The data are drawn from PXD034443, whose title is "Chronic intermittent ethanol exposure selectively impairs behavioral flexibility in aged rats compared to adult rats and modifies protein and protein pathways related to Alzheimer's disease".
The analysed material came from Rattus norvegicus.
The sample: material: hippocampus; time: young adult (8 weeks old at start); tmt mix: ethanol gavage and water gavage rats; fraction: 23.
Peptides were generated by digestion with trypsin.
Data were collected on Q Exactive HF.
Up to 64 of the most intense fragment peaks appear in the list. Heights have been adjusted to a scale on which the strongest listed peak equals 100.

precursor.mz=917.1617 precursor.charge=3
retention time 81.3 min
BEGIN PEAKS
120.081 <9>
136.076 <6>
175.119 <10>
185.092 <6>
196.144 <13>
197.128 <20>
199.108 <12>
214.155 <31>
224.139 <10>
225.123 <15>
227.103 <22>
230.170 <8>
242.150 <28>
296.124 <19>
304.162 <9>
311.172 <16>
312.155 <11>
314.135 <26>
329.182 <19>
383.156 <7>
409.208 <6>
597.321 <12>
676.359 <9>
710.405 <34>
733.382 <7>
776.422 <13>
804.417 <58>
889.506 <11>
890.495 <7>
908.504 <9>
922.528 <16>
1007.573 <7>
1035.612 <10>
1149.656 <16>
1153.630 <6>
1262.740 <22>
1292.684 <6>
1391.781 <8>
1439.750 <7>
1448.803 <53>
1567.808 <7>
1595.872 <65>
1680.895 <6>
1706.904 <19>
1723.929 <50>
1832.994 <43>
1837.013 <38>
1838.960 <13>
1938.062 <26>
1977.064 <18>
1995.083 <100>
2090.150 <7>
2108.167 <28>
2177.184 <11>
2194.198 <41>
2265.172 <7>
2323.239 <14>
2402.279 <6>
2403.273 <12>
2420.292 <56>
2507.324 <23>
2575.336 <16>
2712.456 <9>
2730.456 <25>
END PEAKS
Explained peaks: y1 (175.12), y2 (304.16), y5 (922.53), y6 (1035.61), y7 (1149.66), y8 (1262.74), y9 (1391.78), y10 (1448.80), y11 (1595.87), y12 (1723.93), y13 (1837.01), y14 (1938.06), y15 (1995.08), y16 (2108.17), b2 (242.15), b3 (329.18), b21 (2575.34), y12-NH3 (1706.90), y15-H2O (1977.06), y16-H2O (2090.15), y17-H2O (2177.18), y18-H2O^2 (1153.63), y19-H2O (2403.27), b2-H2O (224.14), b2-NH3 (225.12), b3-H2O (311.17), b3-NH3 (312.16), b4-NH3 (409.21), a2 (214.16), int. SP (185.09), int. PE-CO (199.11), int. PE (227.10), int. SPE-H2O (296.12), int. SPE (314.14), immonium F (120.08)
Matches:
1. QLSPESLGTLQFGELNLGK[TMTpro]EER (prob. 99%)
Elemental formula: C114[13C]7H198N30[15N]2O40
Calculated monoisotopic mass: 2748.4619 Da
Precursor mass error: +0.5 ppm
Share of listed intensity explained: 62%
Neutral mass: 2748.463 Da
Order not shown by the fragments: Q1-L2, P4-S6, G18-E20